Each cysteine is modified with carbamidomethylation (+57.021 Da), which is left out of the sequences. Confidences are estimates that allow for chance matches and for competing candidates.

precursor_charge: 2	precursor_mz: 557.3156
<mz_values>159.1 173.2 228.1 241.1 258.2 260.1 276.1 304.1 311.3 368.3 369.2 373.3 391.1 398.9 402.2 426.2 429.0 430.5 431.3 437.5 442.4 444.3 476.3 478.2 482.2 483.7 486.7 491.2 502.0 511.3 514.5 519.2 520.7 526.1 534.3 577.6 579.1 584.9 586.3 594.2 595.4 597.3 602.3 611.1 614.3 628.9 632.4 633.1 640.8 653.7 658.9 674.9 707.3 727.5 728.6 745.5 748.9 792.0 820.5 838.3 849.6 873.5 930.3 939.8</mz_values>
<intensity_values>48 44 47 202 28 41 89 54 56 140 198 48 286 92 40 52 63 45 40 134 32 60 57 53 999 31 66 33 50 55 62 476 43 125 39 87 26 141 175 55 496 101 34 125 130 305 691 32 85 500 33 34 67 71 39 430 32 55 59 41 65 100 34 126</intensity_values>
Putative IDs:
* [Formyl]-IVQLIQDTR, probability 90%
Modifications: formylation on the N-terminus
Molecular formula: C48H84N14O16
Theoretical neutral mass: 1112.6190 Da
Mass error: -2.1 ppm
Cleavages seen: 7 of 8
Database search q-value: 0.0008
Residues the ladder does not order: I1-V2
Ion assignments: 276.1 is y2 | 391.1 is y3 | 519.2 is y4 | 632.4 is y5 | 745.5 is y6 | 873.5 is y7 | 437.5 is y7 2+ | 241.1 is b2 | 369.2 is b3 | 482.2 is b4 | 595.4 is b5 | 939.8 is b8 | 258.2 is y2-H2O | 614.3 is y5-H2O | 727.5 is y6-H2O | 820.5 is b7-H2O | 728.6 is y6-H2O iso1

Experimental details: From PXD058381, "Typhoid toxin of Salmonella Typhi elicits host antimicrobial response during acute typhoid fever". Species of origin: Homo sapiens. The sample: material: blood plasma, immunodepleted of 14 abundant proteins. Digestion: trypsin. Recorded with CID fragmentation (instrument: LTQ Orbitrap Elite). Fragment tolerance: 0.5 m/z.